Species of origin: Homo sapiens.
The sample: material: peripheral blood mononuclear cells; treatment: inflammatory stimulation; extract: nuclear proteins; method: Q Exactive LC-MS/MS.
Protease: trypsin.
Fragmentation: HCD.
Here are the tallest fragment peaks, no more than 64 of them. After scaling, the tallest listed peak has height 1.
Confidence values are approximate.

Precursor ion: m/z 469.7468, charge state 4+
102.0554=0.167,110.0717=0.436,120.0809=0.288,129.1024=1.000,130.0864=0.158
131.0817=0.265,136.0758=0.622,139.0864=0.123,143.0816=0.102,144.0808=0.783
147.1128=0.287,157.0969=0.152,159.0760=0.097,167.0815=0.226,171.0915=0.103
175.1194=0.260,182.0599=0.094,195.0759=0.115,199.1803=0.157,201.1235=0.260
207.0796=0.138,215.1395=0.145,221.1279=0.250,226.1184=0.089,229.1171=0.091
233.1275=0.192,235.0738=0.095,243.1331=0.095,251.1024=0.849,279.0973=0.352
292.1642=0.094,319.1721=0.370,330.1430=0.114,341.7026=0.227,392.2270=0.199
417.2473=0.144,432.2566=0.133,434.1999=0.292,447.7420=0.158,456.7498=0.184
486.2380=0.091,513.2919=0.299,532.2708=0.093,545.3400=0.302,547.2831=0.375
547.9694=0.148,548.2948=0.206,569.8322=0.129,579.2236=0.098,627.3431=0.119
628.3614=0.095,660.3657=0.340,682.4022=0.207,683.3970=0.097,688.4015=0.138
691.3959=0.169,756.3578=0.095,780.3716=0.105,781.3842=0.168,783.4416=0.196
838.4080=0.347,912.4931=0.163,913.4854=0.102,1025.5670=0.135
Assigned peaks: 102.0554: immonium E | 110.0717: immonium H | 129.1024: y1-H2O | 130.0864: y1-NH3 | 136.0758: immonium Y | 147.1128: y1 | 207.0796: a2 | 235.0738: b2 | 341.7026: y5++ | 392.2270: y6++ | 432.2566: y3 | 447.7420: y7-H2O++ | 456.7498: y7++ | 513.2919: y8++ | 545.3400: y4 | 547.9694: y13+++ | 569.8322: y9++ | 627.3431: y10++ | 682.4022: y5 | 691.3959: y11++ | 783.4416: y6 | 912.4931: y7 | 1025.5670: y8
Call: M(+15.99)SPYKDILETHLREK - secure, 99%
PTMs: oxidation on M1
Calculated monoisotopic mass: 1874.9560 Da
Error: +1.1 ppm
Matched intensity: 40%
Bonds covered: 11 of 14
Source protein: DNA-dependent protein kinase catalytic subunit (PRKDC, P78527)
Protein positions: 1408-1422
Protein's organism: Homo sapiens